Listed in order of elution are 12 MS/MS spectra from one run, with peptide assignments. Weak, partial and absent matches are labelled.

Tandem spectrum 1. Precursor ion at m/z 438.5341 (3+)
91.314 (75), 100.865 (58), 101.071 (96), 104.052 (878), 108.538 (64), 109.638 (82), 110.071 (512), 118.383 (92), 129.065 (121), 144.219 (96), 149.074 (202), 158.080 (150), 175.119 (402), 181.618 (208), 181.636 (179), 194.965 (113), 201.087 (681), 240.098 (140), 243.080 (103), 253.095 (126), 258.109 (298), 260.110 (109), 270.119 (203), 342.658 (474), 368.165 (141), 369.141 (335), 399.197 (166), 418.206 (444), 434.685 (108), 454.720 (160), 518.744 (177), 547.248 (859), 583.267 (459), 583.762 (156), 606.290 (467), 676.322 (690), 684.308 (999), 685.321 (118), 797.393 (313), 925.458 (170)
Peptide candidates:
* MQEQLHENER | 99%
Elemental formula: C52H84N18O20S
Calculated mass: 1312.5830 Da
Matched peaks: 684.308 y5; 104.052 immonium M; 547.248 y4; 110.071 immonium H; 342.658 y5++; 583.267 y9-NH3++; 418.206 y3; 175.119 y1; 797.393 y6; 258.109 int(QE); 518.744 y8-H2O++; 925.458 y7; 399.197 y6++; 454.720 y7-NH3++; 240.098 int(QE-H2O); 260.110 b2; 243.080 b2-NH3; 101.071 immonium Q

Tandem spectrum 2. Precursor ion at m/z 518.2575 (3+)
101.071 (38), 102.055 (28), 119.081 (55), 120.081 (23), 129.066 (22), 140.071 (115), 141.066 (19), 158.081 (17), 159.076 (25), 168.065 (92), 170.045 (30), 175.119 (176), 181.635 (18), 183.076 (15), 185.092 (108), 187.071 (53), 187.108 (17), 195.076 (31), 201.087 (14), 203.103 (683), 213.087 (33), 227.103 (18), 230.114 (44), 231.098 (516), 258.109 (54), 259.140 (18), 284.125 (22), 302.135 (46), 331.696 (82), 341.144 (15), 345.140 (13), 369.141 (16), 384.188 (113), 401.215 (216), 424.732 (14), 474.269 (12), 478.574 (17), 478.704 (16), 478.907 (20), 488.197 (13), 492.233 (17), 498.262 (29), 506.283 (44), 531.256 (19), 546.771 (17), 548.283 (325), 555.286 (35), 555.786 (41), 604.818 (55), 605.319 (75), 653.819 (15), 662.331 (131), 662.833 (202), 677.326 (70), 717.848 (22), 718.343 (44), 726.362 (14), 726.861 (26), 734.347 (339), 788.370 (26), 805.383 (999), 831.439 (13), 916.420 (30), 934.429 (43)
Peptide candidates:
* TQDVNFADRPPHR | 90%
Elemental formula: C66H101N23O21
Calculated mass: 1551.7542 Da
Matched peaks: 662.833 y11++ 13C; 175.119 y1; 662.331 y11++; 331.696 y5++; 605.319 y10++ 13C; 604.818 y10++; 506.283 y4; 230.114 b2; 555.786 y9++ 13C; 101.071 immonium Q; 555.286 y9++; 213.087 b2-NH3; 498.262 y8++; 120.081 immonium F; 717.848 y12-NH3++; 546.771 y9-NH3++; 653.819 y11-NH3++; 726.362 y12++; 424.732 y7++; 345.140 b3
Further peaks fit a co-eluting peptide: TEAGEFPER, 2+, precursor 518.24. Ions: 231.098 b2; 302.135 b3; 401.215 y3; 488.197 b5; 548.283 y4; 677.326 y5; 734.347 y6; 805.383 y7; 934.429 y8

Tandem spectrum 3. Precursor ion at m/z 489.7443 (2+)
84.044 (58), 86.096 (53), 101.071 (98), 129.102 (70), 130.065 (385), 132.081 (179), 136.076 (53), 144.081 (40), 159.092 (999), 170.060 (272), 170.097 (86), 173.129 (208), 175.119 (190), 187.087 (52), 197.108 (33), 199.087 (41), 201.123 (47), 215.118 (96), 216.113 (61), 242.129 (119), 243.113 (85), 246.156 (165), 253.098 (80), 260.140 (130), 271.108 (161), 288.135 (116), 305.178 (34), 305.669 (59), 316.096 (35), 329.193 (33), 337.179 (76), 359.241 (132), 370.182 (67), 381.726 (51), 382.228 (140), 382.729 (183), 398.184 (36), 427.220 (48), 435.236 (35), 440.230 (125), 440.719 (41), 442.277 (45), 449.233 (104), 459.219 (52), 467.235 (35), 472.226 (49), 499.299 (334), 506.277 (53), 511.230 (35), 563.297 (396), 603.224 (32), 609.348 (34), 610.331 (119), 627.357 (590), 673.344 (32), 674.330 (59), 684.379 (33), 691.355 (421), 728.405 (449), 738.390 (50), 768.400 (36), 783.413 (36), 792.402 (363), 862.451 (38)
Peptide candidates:
* WTQGM(+15.99)IAR | 99%
Elemental formula: C42H67N13O12S
Calculated mass: 977.4753 Da
Matched peaks: 159.092 immonium W; 627.357 y6-CH4SO; 728.405 y7-CH4SO; 691.355 y6; 563.297 y5; 792.402 y7; 499.299 y5-CH4SO; 175.119 y1; 246.156 y2; 359.241 y3; 260.140 a2; 288.135 b2; 101.071 immonium Q; 674.330 y6-NH3; 84.044 immonium Q-NH3; 86.096 immonium L/I; 506.277 y4; 442.277 y4-CH4SO; 398.184 b3-H2O; 603.224 b5-NH3

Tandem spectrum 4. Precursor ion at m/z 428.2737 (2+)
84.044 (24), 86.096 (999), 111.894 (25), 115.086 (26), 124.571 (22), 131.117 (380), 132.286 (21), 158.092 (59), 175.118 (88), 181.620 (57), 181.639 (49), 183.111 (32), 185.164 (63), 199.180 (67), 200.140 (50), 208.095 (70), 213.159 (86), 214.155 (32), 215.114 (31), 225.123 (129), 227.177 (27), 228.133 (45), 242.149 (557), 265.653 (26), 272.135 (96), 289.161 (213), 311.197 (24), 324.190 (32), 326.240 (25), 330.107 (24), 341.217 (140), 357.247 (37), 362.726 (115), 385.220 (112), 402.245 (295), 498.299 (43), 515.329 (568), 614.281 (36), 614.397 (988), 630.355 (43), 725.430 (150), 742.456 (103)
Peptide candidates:
* LQVLLGGR | 99%
Elemental formula: C38H70N12O10
Calculated mass: 854.5338 Da
Matched peaks: 86.096 immonium L/I; 614.397 y6; 515.329 y5; 242.149 b2; 402.245 y4; 289.161 y3; 725.430 y7-NH3; 341.217 b3; 225.123 b2-NH3; 385.220 y4-NH3; 742.456 y7; 272.135 y3-NH3; 175.118 y1; 213.159 int(VL); 199.180 int(LL-CO); 185.164 int(VL-CO); 158.092 y1-NH3; 200.140 int(QV-CO); 228.133 int(QV); 498.299 y5-NH3; 214.155 a2; 324.190 b3-NH3; 215.114 y2-NH3; 227.177 int(LL); 326.240 int(VLL); 84.044 immonium Q-NH3

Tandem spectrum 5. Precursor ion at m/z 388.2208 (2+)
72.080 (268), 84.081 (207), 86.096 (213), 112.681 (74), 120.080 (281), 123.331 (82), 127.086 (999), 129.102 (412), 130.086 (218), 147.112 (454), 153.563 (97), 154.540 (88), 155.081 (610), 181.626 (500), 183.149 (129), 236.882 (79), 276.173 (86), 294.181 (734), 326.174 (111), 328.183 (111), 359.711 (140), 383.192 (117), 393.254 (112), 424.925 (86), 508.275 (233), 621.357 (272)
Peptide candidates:
* GPIDVFK | 99%
Elemental formula: C37H58N8O10
Calculated mass: 774.4276 Da
Matched peaks: 127.086 a2; 294.181 y2; 155.081 b2; 147.112 y1; 129.102 y1-H2O; 120.080 immonium F; 621.357 y5; 72.080 immonium V; 508.275 y4; 130.086 y1-NH3; 86.096 immonium L/I; 84.081 immonium K-NH3; 359.711 y6++; 383.192 b4; 326.174 int(PID); 276.173 y2-H2O

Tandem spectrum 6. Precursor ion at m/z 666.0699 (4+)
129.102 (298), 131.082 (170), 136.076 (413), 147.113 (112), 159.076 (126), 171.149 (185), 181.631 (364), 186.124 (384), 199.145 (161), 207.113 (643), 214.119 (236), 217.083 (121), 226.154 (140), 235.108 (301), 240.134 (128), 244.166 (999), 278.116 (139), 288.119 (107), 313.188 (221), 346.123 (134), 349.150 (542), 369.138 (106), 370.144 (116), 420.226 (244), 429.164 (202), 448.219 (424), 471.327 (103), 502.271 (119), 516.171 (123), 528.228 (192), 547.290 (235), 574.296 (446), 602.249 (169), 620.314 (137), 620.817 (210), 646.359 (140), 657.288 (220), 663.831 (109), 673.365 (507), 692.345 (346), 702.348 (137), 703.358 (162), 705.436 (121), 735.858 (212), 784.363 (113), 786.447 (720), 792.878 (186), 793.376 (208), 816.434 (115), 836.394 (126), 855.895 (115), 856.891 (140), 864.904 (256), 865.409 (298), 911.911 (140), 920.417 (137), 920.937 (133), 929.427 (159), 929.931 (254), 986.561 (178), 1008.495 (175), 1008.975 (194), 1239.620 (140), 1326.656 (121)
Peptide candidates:
* AYNVVVSAEGSNSGSGSSSSEAYKVPK | 99%
Elemental formula: C112H177N31O44
Calculated mass: 2660.2566 Da
Matched peaks: 244.166 y2; 207.113 a2; 349.150 b3; 448.219 b4; 136.076 immonium Y; 186.124 int(NV-CO); 692.345 y14++; 235.108 b2; 865.409 y18++ 13C; 129.102 y1-H2O; 864.904 y18++; 929.931 y19++ 13C; 420.226 a4; 214.119 int(NV); 547.290 b5; 313.188 int(NVV); 735.858 y15++; 620.817 y12++ 13C; 793.376 y16++ 13C; 792.878 y16++; 171.149 int(VV-CO); 131.082 int(SA-CO); 199.145 int(VV); 929.427 y19++; 226.154 y2-H2O; 646.359 b6; 1239.620 y12; 620.314 y12++; 920.417 y19-H2O++; 159.076 int(SA); 836.394 y17++; 1326.656 y13; 705.436 y6; 217.083 int(SE); 855.895 y18-H2O++; 784.363 y16-NH3++; 147.113 y1; 663.831 y13++; 288.119 int(SAE); 471.327 y4

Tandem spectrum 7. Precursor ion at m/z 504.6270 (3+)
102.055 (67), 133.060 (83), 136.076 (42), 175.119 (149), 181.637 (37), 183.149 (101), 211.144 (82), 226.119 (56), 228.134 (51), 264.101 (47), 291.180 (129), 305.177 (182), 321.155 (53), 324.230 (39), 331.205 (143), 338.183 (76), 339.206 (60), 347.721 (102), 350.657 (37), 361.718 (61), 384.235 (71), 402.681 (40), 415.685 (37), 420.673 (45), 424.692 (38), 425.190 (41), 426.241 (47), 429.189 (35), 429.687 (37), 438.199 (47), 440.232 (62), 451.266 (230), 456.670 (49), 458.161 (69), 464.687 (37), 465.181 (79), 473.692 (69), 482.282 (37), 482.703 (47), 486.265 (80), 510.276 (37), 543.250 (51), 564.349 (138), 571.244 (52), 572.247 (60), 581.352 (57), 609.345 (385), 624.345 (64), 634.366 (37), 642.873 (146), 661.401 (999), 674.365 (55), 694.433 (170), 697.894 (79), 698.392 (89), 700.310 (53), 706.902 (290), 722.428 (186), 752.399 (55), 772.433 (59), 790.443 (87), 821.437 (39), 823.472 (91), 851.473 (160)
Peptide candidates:
* VQRPQIEPIIYR | 99%
Elemental formula: C69H114N20O18
Calculated mass: 1510.8620 Da
Matched peaks: 661.401 y5; 609.345 b5; 706.902 y11++; 451.266 y3; 722.428 b6; 305.177 b5++; 694.433 a6; 851.473 b7; 175.119 y1; 642.873 y10++; 331.205 y5++; 564.349 y4; 183.149 int(PI-CO); 823.472 a7; 698.392 y11-NH3++; 790.443 y6; 211.144 int(PI); 697.894 y11-H2O++; 338.183 y2; 384.235 b3; 102.055 immonium E; 361.718 b6++; 772.433 y6-H2O; 581.352 a5; 226.119 int(PQ); 321.155 y2-NH3; 228.134 b2; 426.241 b7++; 136.076 immonium Y; 324.230 int(PII); 634.366 y10-NH3++; 510.276 int(QRPQ)

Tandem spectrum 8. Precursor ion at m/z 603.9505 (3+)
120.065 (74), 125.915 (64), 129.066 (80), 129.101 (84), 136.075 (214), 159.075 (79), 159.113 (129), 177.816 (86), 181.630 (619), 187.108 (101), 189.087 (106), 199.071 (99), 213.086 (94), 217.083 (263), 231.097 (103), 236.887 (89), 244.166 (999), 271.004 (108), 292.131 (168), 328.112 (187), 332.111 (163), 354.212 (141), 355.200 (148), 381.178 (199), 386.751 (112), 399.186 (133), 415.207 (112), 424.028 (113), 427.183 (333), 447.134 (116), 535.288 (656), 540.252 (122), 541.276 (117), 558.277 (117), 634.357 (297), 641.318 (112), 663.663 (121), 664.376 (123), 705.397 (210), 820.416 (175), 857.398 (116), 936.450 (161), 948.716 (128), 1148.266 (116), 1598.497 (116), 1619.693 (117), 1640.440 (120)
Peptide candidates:
* EESVLTDTDDAVYQPK | 90%
Elemental formula: C77H120N18O32
Calculated mass: 1808.8316 Da
Matched peaks: 244.166 y2; 535.288 y4; 427.183 b4-H2O; 634.357 y5; 217.083 int(ES); 136.075 immonium Y; 705.397 y6; 328.112 b3-H2O; 820.416 y7; 292.131 int(YQ); 332.111 int(DTD); 355.200 y3-NH3; 354.212 y3-H2O; 159.113 int(SV-CO); 558.277 b5; 447.134 int(DTDD); 641.318 b6-H2O; 189.087 int(ES-CO); 231.097 a2; 187.108 int(SV); 199.071 int(ES-H2O); 129.101 y1-H2O

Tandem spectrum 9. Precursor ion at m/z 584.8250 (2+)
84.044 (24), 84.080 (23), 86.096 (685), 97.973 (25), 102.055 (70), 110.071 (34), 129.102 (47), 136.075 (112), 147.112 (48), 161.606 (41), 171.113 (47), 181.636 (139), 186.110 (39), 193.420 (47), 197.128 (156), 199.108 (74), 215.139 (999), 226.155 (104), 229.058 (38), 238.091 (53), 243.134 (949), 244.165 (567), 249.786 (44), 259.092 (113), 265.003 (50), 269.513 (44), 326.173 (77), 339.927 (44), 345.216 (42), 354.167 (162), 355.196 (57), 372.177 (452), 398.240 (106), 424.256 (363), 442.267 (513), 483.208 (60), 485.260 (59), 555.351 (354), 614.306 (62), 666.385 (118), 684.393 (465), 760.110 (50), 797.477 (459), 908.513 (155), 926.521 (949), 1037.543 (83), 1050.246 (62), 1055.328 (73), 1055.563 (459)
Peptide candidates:
* IEEIELPTPK | 99%
Elemental formula: C53H89N11O18
Calculated mass: 1167.6387 Da
Matched peaks: 215.139 a2; 926.521 y8; 243.134 b2; 86.096 immonium L/I; 244.165 y2; 442.267 y4; 684.393 y6; 797.477 y7; 1055.563 y9; 372.177 b3; 424.256 y4-H2O; 555.351 y5; 354.167 b3-H2O; 908.513 y8-H2O; 666.385 y6-H2O; 259.092 int(EE); 226.155 y2-H2O; 1037.543 y9-H2O; 199.108 int(PT); 102.055 immonium E; 614.306 b5; 485.260 b4; 147.112 y1; 171.113 int(PT-CO); 129.102 y1-H2O; 345.216 y3; 84.044 immonium E-H2O; 84.080 immonium K-NH3

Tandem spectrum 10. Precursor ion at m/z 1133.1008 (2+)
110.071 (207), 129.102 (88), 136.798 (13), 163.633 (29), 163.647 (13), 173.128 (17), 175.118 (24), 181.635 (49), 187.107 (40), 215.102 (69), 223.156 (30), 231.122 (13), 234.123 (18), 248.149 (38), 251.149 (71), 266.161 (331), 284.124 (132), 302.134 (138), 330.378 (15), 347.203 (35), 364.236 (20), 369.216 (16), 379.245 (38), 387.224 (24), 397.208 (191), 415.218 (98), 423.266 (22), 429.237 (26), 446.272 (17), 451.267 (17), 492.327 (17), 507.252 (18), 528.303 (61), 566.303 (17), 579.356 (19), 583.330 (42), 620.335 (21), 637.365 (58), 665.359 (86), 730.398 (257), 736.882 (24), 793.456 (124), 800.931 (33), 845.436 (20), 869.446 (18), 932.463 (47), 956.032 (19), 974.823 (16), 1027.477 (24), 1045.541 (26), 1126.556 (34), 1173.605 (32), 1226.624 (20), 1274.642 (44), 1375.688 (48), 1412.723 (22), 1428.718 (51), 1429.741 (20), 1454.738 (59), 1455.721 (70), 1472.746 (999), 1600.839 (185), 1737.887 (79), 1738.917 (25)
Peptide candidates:
* DVSLLHKPTTQISDFHVATR | 99%
Elemental formula: C100H161N29O31
Calculated mass: 2264.1913 Da
Matched peaks: 1472.746 y13; 266.161 int(HK); 730.398 y6; 110.071 immonium H; 397.208 b4-H2O; 1600.839 y14; 302.134 b3; 284.124 b3-H2O; 793.456 b7; 415.218 b4; 665.359 b6; 1737.887 y15; 251.149 int(LH); 1455.721 y13-NH3; 215.102 b2; 528.303 b5; 1454.738 y13-H2O; 637.365 a6; 1375.688 y12; 932.463 y8; 1274.642 y11; 583.330 y5; 187.107 a2; 379.245 int(LHK); 347.203 y3; 800.931 y14++; 1173.605 y10; 223.156 int(LH-CO); 1045.541 y9; 736.882 y13++; 175.118 y1; 387.224 a4; 364.236 int(LLH); 869.446 y15++; 566.303 y5-NH3; 451.267 int(SLLH); 446.272 y4; 492.327 int(LLHK)

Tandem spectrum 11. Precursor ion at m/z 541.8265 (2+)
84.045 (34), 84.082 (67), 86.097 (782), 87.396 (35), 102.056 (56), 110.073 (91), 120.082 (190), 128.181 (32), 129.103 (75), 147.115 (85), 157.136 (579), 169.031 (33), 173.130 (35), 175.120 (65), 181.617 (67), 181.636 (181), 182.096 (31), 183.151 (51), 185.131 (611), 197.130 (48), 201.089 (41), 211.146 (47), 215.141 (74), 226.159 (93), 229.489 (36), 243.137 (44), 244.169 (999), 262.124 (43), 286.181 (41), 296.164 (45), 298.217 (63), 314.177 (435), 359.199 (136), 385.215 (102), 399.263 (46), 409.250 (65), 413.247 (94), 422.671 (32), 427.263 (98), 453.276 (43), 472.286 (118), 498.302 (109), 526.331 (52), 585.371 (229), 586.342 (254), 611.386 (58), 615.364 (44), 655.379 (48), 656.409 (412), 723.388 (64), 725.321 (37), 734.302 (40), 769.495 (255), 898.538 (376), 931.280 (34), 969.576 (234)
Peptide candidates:
* LAELALIDPK | 50%
* LAELALLDPK | 50%
Matched peaks, assuming the first: 244.169 y2; 86.097 immonium L/I; 185.131 b2; 157.136 a2; 314.177 b3; 656.409 y6; 898.538 y8; 769.495 y7; 969.576 y9; 585.371 y5; 359.199 y3; 472.286 y4; 498.302 b5; 385.215 int(AELA); 427.263 b4; 413.247 int(ALID); 226.159 y2-H2O; 147.115 y1; 129.103 y1-H2O; 215.141 int(EL-CO); 84.082 immonium K-NH3; 409.250 b4-H2O; 298.217 int(LAL); 611.386 b6; 102.056 immonium E; 296.164 b3-H2O; 243.137 int(EL); 286.181 a3; 201.089 int(AE); 84.045 immonium E-H2O

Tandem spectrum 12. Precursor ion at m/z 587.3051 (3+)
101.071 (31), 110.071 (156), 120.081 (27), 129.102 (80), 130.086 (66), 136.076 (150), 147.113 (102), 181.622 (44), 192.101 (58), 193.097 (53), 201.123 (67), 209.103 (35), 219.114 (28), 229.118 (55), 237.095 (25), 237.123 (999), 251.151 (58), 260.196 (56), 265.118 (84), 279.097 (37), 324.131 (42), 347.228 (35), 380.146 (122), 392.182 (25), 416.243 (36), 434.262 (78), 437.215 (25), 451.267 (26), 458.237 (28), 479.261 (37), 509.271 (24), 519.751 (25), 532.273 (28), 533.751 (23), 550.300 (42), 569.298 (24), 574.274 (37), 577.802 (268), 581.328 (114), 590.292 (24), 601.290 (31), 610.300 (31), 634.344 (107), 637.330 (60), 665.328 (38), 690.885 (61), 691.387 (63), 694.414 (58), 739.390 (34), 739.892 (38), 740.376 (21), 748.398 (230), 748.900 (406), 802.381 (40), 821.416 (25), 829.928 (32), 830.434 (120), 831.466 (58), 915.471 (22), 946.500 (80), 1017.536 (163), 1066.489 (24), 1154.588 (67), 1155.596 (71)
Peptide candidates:
* TYDLLHADHLFSSLK | 99%
Elemental formula: C81H122N20O24
Calculated mass: 1758.8941 Da
Matched peaks: 237.123 a2; 748.900 y13++ 13C; 577.802 y10++; 748.398 y13++; 1017.536 y9; 110.071 immonium H; 136.076 immonium Y; 380.146 b3; 581.328 y5; 634.344 y11++; 147.113 y1; 265.118 b2; 946.500 y8; 129.102 y1-H2O; 434.262 y4; 1155.596 y10 13C; 1154.588 y10; 201.123 int(SL); 130.086 y1-NH3; 691.387 y12++ 13C; 690.885 y12++; 694.414 y6; 251.151 int(LH); 831.466 y7; 260.196 y2; 229.118 int(DL); 324.131 int(HAD); 739.892 y13-NH3++; 479.261 int(DLLH); 279.097 int(YD); 416.243 y7++; 209.103 int(HA); 347.228 y3; 739.390 y13-H2O++; 829.928 y14++; 120.081 immonium F; 437.215 int(LHAD); 392.182 int(YDL); 821.416 y14-NH3++; 1066.489 b9; 590.292 b10++; 509.271 y9++; 533.751 b9++

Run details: Sample from Arabidopsis thaliana. Sample conditions: genotype: DCS3 overexpression (HA tag); treatment: immunoprecipitation bait DCS3 (HA tag). Peptides were produced with trypsin as the protease. The instrument was Orbitrap Fusion, and the fragmentation method was HCD.